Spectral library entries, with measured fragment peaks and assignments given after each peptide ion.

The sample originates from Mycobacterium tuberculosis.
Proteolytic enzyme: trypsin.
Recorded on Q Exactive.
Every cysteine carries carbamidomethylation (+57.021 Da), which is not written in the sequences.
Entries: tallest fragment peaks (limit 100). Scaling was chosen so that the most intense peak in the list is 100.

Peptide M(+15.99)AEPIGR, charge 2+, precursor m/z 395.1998
(442.275,100.00) y4;
(213.515,49.17);
(217.106,49.12);
(163.133,36.60);
(191.085,22.60) a2;
(219.081,20.74) b2;
(155.082,18.09) b2-CH4SO;
(127.087,16.77);
(304.995,15.91);
(284.127,15.36);
(571.322,14.78) y5;
(175.118,14.75) y1;
(652.334,13.57);
(232.138,13.53) y2;
(642.344,10.36) y6;
(553.302,8.62) y5-H2O;
(110.072,8.35);
(183.149,7.74) PI-CO internal;
(158.092,6.85) y1-NH3;
(211.143,6.71) PI internal;
(348.122,6.45) b3;
(170.165,5.92);
(129.102,5.88);
(254.604,5.79)
Posterior probability: 0.99

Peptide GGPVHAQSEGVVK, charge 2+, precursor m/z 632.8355
(214.817,100.00);
(147.113,69.48) y1;
(954.511,67.97) y9;
(214.844,63.67);
(175.118,59.57);
(663.329,57.13);
(246.183,55.96) y2;
(448.225,52.49) b5;
(791.378,48.05);
(212.102,47.49) b3;
(817.434,46.04) y8;
(920.407,45.92) b10;
(283.173,43.09);
(173.128,41.36);
(862.415,37.50);
(201.123,35.96);
(169.133,35.11);
(955.494,33.69);
(519.272,33.47) b6;
(129.102,32.37) y1-H2O;
(149.856,30.59);
(123.185,29.27);
(324.439,27.20);
(112.087,26.64);
(120.308,26.42);
(351.812,26.42);
(129.300,25.27)
Posterior probability: 0.99